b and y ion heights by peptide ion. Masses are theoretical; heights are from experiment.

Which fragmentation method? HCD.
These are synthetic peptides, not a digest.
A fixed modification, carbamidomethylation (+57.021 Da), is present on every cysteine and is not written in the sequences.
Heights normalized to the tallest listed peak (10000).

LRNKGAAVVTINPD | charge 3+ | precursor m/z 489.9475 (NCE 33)
134.045;600 (y1)
231.098;10000 (y2)
345.140;200 (y3)
356.217;400 (b7^2)
384.235;100 (b3)
405.751;1200 (b8^2)
455.285;800 (b9^2)
505.809;1500 (b10^2)
512.330;200 (b4)
562.351;500 (b11^2)
619.372;500 (b12^2)
640.389;300 (b6)
711.426;400 (b7)
810.494;800 (b8)
909.563;700 (b9)
1010.611;300 (b10)
1123.695;100 (b11)

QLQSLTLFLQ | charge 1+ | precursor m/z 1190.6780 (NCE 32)
147.076;2676 (y1)
242.150;10000 (b2)
260.160;3521 (y2)
370.208;8452 (b3)
407.229;2253 (y3)
457.241;3240 (b4)
520.313;563 (y4)
570.325;2113 (b5)
621.361;986 (y5)
671.372;3240 (b6)
784.456;1549 (b7)
931.525;1409 (b8)
1044.609;282 (b9)

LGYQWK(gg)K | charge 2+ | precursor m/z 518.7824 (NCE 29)
147.113;2600 (y1)
171.113;2200 (b2)
334.176;1100 (b3)
352.198;500 (y4^2)
389.251;3401 (y2)
433.730;2800 (y5^2)
462.235;2200 (b4)
575.330;8599 (y3)
648.314;700 (b5)
703.389;4299 (y4)
866.452;4399 (y5)
890.452;600 (b6)
923.473;10000 (y6)

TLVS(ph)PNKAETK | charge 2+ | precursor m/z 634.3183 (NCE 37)
147.113;4199 (y1)
215.139;10000 (b2)
248.160;7998 (y2)
377.203;600 (y3)
394.219;1100 (y7^2)
448.240;2700 (y4)
477.718;300 (y8^2)
527.252;300 (y9^2)
576.335;3201 (y5)
690.378;1600 (y6)
787.431;6099 (y7)
954.429;600 (y8)
1020.476;700 (b9)
1053.498;400 (y9)